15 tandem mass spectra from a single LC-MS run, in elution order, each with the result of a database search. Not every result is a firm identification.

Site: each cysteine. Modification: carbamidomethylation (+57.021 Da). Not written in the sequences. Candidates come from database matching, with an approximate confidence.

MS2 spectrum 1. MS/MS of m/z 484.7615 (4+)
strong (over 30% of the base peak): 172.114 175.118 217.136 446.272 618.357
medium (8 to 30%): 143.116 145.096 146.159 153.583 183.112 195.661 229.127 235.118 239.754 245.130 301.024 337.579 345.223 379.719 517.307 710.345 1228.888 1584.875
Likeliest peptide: MIATEPHKAEPITATVAR (0.90)
PTMs: none; Taxon: Nitrospira moscoviensis
Peak assignments: y1 (175.118); a2 (217.136); y2-NH3 (229.127); int. PH (235.118); b2 (245.130); y3 (345.223); y4 (446.272); y5 (517.307); y6 (618.357)

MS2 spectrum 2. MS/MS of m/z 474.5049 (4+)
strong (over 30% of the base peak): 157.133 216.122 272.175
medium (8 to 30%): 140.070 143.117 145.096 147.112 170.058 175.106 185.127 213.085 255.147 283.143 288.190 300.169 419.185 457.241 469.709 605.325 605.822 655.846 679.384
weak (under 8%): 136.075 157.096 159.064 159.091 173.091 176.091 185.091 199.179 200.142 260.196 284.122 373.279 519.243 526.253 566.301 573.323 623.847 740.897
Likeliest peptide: ALETAVTPRPM[+15.9949]SHDLIK (0.90)
PTMs: oxidation on M11; Taxon: Nitrospira moscoviensis
Peak assignments: y1 (147.112); a2 (157.133); b2 (185.127); y2 (260.196); y3 (373.279); y10-CH4SO²⁺ (573.323); y10²⁺ (605.325); y10²⁺ iso1 (605.822); y11-CH4SO²⁺ (623.847); y11²⁺ (655.846); y13²⁺ (740.897)

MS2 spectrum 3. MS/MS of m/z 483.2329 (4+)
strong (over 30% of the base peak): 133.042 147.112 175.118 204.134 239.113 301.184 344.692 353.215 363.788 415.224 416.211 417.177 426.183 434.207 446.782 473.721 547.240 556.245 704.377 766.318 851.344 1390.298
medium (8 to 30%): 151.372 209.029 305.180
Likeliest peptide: EDSRPHELM[+15.9949]LCLQTGK (0.90)
PTMs: oxidation on M9; Taxon: Nitrospira moscoviensis
Peak assignments: Imm-C(cam) (133.042); y1 (147.112); y2 (204.134); y3 (305.180); y4-H2O (415.224); y4-NH3 (416.211); b7-H2O²⁺ (417.177); b7²⁺ (426.183); b8-H2O²⁺ (473.721); b9-H2O²⁺ (547.240); b9²⁺ (556.245)

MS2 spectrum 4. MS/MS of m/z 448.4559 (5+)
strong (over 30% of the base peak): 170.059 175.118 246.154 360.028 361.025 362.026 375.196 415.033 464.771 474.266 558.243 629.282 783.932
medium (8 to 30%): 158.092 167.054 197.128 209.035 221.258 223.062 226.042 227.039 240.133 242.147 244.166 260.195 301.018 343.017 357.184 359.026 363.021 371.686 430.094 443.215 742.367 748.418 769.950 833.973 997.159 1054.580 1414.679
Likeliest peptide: AALEKEPLKRPFDAVVVEAR (0.90)
PTMs: none; Taxon: Nitrospira moscoviensis
Peak assignments: y1-NH3 (158.092); y1 (175.118); y2 (246.154); y3-H2O (357.184); y3 (375.196); y4 (474.266); b13²⁺ (748.418); b14²⁺ (783.932)

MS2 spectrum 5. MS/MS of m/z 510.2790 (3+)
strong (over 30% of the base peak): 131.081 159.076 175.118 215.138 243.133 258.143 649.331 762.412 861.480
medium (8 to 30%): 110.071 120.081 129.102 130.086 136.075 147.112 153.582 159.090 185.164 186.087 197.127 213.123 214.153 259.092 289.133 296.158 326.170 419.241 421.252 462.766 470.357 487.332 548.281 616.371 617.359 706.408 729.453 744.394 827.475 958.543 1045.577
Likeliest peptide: TVGTVGQALVELADR (0.45); alternatively TIQRLQGEADAAKK (0.05); alternatively another sequence or form (0.50)
Peak assignments for the leading candidate: y1 (175.118); b3 (258.143); b9 (827.475)

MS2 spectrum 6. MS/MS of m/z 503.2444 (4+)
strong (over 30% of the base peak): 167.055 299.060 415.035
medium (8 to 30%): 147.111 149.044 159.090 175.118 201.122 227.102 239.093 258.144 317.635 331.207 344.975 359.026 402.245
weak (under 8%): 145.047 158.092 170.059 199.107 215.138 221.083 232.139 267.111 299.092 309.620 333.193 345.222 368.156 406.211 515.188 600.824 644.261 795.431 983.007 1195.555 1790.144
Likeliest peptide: unknown

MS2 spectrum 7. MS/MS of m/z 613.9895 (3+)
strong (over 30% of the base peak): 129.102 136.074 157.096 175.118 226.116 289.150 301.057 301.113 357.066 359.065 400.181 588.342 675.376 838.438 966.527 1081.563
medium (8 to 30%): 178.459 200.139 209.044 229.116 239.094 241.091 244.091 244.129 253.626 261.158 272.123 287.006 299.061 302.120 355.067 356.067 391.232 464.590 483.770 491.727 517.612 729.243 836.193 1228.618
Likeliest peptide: unassigned

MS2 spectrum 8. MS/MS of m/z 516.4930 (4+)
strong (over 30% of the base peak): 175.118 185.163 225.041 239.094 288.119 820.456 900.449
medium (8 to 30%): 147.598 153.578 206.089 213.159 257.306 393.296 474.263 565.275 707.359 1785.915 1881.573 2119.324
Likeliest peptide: TGEFEWYIHPNTQEGVR (0.60); alternatively another sequence or form (0.40)
Peak assignments: y1 (175.118); b3 (288.119); y8 (900.449)

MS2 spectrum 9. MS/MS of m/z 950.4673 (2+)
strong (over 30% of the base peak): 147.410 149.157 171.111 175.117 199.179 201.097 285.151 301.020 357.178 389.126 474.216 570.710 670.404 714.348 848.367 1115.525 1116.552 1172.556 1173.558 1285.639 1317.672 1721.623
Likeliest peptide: SEDGILLGGLCAPEHGFK (0.90)
PTMs: only the fixed ones; Taxon: Nitrospira moscoviensis
Peak assignments: b4 (389.126); y6 (714.348); b11 (1115.525); y11 (1172.556); y11 iso1 (1173.558); y12 (1285.639)

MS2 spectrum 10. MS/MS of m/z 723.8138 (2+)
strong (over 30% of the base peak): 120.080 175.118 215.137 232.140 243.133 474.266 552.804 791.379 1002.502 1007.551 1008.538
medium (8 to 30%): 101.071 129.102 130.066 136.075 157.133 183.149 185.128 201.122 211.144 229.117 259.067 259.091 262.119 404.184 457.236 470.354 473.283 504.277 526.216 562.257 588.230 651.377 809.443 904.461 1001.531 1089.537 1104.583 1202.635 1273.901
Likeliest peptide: none found

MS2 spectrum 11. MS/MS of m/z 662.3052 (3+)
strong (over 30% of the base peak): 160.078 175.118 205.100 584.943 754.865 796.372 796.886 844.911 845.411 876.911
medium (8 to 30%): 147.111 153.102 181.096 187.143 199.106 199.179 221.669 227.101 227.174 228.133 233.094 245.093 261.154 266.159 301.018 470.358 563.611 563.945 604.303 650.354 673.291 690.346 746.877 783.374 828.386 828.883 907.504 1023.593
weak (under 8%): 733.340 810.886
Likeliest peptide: MTPM[+15.9949]ETFRELENVSER (0.90)
PTMs: oxidation on M4; Taxon: Nitrospira moscoviensis
Peak assignments: y1 (175.118); a2 (205.100); b2 (233.094); y14³⁺ (584.943); y5 (604.303); y11²⁺ (690.346); y6 (733.340); y12²⁺ (754.865); y13²⁺ (828.386); y13²⁺ iso1 (828.883); y14-CH4SO²⁺ (844.911); y14-CH4SO²⁺ iso1 (845.411); y14²⁺ (876.911)

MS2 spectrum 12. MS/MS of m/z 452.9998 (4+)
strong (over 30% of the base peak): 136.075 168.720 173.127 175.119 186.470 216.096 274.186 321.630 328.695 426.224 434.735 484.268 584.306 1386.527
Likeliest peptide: SISQLLAEVPDRPEVR (0.90)
PTMs: none; Taxon: Nitrospira moscoviensis
Peak assignments: a2 (173.127); y1 (175.119); int. SQ (216.096); y2 (274.186); y5²⁺ (328.695); y7-NH3²⁺ (426.224); y7²⁺ (434.735); y8²⁺ (484.268); y10²⁺ (584.306)

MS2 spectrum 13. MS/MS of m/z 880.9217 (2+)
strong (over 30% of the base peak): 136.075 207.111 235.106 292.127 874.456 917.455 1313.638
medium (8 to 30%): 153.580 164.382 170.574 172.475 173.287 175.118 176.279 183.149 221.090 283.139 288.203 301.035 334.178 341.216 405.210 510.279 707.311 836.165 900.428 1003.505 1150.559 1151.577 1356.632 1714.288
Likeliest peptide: no reliable match

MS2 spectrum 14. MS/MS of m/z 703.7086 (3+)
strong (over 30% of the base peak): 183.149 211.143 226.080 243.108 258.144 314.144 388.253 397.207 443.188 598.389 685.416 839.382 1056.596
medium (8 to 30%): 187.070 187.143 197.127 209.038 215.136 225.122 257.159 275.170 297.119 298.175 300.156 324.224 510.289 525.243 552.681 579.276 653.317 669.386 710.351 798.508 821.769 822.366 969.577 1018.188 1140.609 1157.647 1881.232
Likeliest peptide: NQAEPIGEITSGNLSPLLQK (0.99)
PTMs: none; Taxon: Nitrospira moscoviensis
Peak assignments: int. PI-CO (183.149); int. GE (187.070); int. IT-CO (187.143); int. IT-H2O (197.127); int. PI (211.143); int. IT (215.136); b2-NH3 (226.080); b2 (243.108); y2-H2O (257.159); y2-NH3 (258.144); y2 (275.170); b3-NH3 (297.119); int. LSP (298.175); int. IGE (300.156); b3 (314.144); int. PLL (324.224); y3 (388.253); int. EPIG (397.207); b4 (443.188); int. PIGEI (510.289); y5 (598.389); b6 (653.317); y6 (685.416); b7 (710.351); y7 (798.508); b8-NH3 (822.366); b8 (839.382); y9 (969.577); y10 (1056.596); y11-NH3 (1140.609); y11 (1157.647)

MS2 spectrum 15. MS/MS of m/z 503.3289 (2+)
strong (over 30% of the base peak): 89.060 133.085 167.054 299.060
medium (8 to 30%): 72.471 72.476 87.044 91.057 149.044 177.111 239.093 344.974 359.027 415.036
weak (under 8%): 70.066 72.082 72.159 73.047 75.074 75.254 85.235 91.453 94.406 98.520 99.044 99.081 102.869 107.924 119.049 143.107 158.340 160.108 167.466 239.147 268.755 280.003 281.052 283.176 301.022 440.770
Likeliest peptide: unknown

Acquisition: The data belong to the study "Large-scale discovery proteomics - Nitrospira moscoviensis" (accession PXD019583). Sample: Nitrospira moscoviensis. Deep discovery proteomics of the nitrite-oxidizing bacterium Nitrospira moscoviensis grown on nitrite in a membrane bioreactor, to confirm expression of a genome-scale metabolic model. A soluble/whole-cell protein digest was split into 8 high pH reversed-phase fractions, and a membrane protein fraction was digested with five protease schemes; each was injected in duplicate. Conditions of this sample: run type: fraction series; strain: M-1; genome: NZ_CP011801.1; material: cells; medium: NOB mineral salts medium with nitrite; setting: membrane bioreactor, steady state; extract: soluble protein fraction, high pH reversed-phase fractionated; fraction: high pH fraction 5. The enzyme used for digestion was trypsin. Run on Q Exactive.